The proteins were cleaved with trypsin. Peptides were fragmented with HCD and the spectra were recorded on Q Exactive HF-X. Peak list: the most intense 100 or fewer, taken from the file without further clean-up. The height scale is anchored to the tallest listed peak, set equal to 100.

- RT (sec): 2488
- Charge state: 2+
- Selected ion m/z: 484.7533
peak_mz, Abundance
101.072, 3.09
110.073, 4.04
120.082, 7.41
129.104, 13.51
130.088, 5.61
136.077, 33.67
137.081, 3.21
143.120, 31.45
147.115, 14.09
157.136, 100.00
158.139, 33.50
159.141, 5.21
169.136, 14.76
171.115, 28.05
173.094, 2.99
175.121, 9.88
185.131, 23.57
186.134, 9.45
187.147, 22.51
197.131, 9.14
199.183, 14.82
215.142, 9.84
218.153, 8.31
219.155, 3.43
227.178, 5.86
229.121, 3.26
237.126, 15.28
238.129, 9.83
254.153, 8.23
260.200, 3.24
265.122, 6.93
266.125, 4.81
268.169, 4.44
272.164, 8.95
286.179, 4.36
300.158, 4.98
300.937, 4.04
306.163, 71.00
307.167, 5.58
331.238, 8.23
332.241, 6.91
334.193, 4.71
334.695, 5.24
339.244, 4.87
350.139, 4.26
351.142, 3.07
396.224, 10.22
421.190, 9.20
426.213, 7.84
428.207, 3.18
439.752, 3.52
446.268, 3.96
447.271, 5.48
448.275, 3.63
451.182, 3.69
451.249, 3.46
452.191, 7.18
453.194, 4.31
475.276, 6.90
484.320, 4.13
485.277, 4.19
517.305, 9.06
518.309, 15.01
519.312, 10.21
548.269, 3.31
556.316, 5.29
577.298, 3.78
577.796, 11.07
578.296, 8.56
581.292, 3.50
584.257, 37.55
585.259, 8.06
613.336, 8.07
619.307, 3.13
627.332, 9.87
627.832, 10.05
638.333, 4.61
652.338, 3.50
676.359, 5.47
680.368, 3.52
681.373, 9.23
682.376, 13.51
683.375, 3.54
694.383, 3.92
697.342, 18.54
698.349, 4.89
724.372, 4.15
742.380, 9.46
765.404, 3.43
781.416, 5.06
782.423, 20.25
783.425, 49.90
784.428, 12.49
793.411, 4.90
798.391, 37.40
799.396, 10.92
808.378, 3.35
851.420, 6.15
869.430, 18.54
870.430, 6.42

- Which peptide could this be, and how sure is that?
  VATLYDMR (0.99)

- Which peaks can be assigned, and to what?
    136.077 imm. Y
  137.081 imm. Y 13C
  143.120 a2
  171.115 b2
  175.121 y1
  254.153 b3-18
  268.169 internal ATL-18
  272.164 b3
  286.179 internal ATL
  306.163 y2
  307.167 y2 13C
  421.190 y3
  426.213 y7-18(2+)
  584.257 y4
  585.259 y4 13C
  697.342 y5
  698.349 y5 13C
  798.391 y6
  799.396 y6 13C
  851.420 y7-18
  869.430 y7
  870.430 y7 13C

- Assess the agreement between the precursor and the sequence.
  The error is +12.7 ppm relative to the theoretical m/z of 484.7471.

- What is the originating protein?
  GNAT family acetyltransferase YjcF (C122C_1023, A0ABM9V4I0, Leuconostoc gasicomitatum), residues 77 to 84 (not unique: other genes encoding it, 1).

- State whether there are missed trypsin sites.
  No.